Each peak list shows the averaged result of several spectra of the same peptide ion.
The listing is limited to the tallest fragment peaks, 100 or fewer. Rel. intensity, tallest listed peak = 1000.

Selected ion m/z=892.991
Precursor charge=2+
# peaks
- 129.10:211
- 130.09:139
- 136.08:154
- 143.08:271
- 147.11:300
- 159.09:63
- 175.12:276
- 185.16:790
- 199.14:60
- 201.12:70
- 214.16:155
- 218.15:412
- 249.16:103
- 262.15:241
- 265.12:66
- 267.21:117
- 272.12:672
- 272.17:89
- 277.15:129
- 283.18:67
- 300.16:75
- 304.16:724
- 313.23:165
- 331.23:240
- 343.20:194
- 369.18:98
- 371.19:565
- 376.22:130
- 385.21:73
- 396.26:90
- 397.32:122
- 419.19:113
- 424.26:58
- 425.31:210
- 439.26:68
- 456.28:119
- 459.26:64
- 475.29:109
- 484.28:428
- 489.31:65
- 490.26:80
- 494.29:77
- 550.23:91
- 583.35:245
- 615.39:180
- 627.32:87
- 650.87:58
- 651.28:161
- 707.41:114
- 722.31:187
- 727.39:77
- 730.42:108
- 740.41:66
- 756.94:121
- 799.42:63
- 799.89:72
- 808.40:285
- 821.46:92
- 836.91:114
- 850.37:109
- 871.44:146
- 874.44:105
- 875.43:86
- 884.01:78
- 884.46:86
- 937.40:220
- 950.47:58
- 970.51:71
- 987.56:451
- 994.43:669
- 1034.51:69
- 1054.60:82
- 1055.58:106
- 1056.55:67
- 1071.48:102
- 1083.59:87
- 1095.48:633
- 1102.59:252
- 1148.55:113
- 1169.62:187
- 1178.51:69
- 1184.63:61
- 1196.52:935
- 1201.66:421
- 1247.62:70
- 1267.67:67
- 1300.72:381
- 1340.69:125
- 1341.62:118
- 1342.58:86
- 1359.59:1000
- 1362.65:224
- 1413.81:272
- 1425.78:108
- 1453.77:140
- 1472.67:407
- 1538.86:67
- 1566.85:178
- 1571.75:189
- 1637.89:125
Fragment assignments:
| m/z | ion |
|---|---|
| 147.11 | y1 +K |
| 218.15 | y2 +A |
| 331.23 | y3 +L |
| 615.39 | y6 +GNI |
| 730.42 | y7 +N(+0.98) |
| 143.08 | b2 +AA |
| 272.12 | b3 +E |
| 371.19 | b4 +V |
| 484.28 | b5 +L |
| 583.35 | b6 +V |
| 1055.58 | b10 |
| 129.10 | y1-18 |
| 130.09 | y1-17 |
| 201.12 | y2-17 |
| 1184.63 | y11-18 |
| 343.20 | a4 |
| 456.28 | a5 |
| 300.16 | int(AEV) |
Sequence: AAEVLVVDTR(+0.98)N(+0.98)GNILAK
Assignment confidence: probable
Other candidates: AAEVLVVDTRN(+0.98)GN(+0.98)ILAK (unlikely)
PTMs: citrullination on R10 and deamidation on N11 | Organism: Escherichia coli | Order taken from the database: V7-R10, G12-I14

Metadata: The sample material stems from Escherichia coli. Ions fragmented via HCD.